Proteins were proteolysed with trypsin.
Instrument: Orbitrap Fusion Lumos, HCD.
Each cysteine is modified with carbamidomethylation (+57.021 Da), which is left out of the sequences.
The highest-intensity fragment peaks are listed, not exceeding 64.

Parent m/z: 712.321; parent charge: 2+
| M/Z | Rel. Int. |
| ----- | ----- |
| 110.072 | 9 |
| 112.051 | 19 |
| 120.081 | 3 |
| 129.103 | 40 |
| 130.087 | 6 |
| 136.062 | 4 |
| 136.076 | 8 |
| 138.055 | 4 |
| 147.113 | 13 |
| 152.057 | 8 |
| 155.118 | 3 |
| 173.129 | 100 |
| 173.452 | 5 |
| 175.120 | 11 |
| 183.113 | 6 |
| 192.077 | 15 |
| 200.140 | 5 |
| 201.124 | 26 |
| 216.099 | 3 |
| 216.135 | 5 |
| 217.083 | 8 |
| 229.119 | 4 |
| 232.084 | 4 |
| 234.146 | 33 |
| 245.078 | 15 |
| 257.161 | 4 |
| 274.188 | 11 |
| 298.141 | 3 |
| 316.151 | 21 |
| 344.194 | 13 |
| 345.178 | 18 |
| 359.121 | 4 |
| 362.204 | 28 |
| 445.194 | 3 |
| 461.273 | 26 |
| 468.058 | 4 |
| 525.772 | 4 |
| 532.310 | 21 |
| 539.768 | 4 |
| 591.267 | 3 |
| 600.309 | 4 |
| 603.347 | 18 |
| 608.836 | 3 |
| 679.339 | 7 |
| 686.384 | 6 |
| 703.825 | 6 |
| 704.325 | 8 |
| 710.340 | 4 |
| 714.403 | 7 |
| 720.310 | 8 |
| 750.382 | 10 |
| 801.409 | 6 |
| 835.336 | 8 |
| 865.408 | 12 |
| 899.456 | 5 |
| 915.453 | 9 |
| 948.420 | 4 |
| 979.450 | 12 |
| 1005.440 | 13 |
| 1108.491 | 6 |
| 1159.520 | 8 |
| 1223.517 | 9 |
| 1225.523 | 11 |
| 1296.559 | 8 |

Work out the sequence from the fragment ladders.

The precursor, m/z 712.321 with charge state 2+, has neutral mass 1422.627 Da.

Start at 19.018 (water plus a proton) and follow the y series from the C-terminus:
y1 147.113: +128.095 = K
y2 234.146: +87.033 = S
y3 362.204: +128.058 = Q
y4 461.273: +99.069 = V
y5 532.310: +71.037 = A
y6 603.347: +71.037 = A
y7 750.382: +147.035 = M(+15.99)
y8 865.408: +115.026 = D
y9 979.450: +114.042 = N
y10 1108.491: +129.041 = E
y11 1223.517: +115.026 = D
Subtracting the last y ion from MH+: 200.12 = possibly L/I + S, or T + V (order not shown)

b series, read from the N-terminus, starting from a proton (1.007):
b2 201.124: +200.117 = possibly L/I + S, or T + V (order not shown)
b3 316.151: +115.027 = D
b4 445.194: +129.043 = E

From these steps alone: {200.117}DENDM[Oxidation]AAVQSK.

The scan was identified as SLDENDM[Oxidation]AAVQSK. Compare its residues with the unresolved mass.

SL weighs 200.116, for the gap of 200.117.
The peptide's calculated mass is 1422.630 Da.

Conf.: confident, 99%
Fragment assignments:
173.129 a2
129.103 y1-H2O
234.146 y2
362.204 y3
201.124 b2
461.273 y4
532.310 y5
316.151 b3
345.178 y3-NH3
603.347 y6
245.078 internal DE
147.113 y1
344.194 y3-H2O
979.450 y9
865.408 y8
750.382 y7
1223.517 y11
915.453 y9-CH4SO
1159.520 y11-CH4SO
217.083 internal DE-CO
183.113 b2-H2O
801.409 y8-CH4SO
1108.491 y10
130.087 y1-NH3
686.384 y7-CH4SO
216.135 y2-H2O
229.119 internal LD
359.121 internal DEN
298.141 b3-H2O
445.194 b4
216.099 internal QS